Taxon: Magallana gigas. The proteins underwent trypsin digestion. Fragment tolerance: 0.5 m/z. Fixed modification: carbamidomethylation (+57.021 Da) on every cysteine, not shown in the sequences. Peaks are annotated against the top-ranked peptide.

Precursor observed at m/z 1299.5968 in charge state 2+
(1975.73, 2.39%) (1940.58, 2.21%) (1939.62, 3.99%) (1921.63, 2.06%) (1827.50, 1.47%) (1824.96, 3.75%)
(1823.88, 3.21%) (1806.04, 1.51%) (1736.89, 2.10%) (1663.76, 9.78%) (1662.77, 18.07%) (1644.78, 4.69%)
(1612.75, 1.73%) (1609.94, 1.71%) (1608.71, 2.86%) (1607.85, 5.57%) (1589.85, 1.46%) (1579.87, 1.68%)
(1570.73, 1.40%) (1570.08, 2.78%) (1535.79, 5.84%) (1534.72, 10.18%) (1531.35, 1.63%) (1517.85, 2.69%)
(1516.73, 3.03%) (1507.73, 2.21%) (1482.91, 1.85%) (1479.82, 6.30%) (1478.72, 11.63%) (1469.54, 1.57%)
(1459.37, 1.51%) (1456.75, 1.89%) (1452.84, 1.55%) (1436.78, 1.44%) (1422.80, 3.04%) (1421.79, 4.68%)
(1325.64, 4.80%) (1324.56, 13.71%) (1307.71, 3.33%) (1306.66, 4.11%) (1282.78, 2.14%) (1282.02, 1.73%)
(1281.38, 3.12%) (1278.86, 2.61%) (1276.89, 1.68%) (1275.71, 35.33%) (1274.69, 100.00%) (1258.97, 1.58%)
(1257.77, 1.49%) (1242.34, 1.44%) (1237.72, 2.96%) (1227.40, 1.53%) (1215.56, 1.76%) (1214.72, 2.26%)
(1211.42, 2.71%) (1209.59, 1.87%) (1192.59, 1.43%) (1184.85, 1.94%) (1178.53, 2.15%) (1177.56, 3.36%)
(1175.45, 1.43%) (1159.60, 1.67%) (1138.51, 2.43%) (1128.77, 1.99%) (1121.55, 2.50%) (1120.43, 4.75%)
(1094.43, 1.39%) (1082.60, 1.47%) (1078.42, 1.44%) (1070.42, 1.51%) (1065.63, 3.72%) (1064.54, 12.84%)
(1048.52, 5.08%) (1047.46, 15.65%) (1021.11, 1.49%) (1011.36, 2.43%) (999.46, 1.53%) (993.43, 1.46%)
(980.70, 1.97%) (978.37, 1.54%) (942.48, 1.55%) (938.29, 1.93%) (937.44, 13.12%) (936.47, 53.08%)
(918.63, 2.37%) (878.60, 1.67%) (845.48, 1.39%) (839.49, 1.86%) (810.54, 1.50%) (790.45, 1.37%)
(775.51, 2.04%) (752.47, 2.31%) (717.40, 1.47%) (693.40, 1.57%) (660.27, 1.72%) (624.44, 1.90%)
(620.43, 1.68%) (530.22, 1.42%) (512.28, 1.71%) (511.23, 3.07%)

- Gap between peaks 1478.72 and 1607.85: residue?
  Spacing 129.13 -> glutamate (E), residue mass 129.04.

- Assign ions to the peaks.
  * 511.23 = y4
* 752.47 = y6 +QI
* 936.47 = y8 +PS
* 1064.54 = y9 +Q
* 1274.69 = y11 +PI
* 1421.79 = y12 +F
* 1478.72 = y13 +G
* 1607.85 = y14 +E
* 1736.89 = y15 +E
* 1823.88 = y16 +S
* 1120.43 = b10
* 1324.56 = b12 +GF
* 1534.72 = b14 +PI
* 1662.77 = b15 +Q
* 918.63 = y8-H2O
* 1047.46 = y9-NH3
* 1306.66 = b12-H2O
* 1516.73 = b14-H2O
* 1644.78 = b15-H2O
* 937.44 = y8 iso1
* 1048.52 = y9-NH3 iso1
* 1065.63 = y9 iso1
* 1121.55 = b10 iso1
* 1275.71 = y11 iso1
* 1307.71 = b12-H2O iso1
* 1325.64 = b12 iso1
* 1422.80 = y12 iso1
* 1479.82 = y13 iso1
* 1517.85 = b14-H2O iso1
* 1535.79 = b14 iso1
* 1608.71 = y14 iso1
* 1663.76 = b15 iso1
* 1824.96 = y16 iso1

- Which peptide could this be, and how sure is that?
  CSVAEIDSEEGFPIQPSQIGFCK 0.99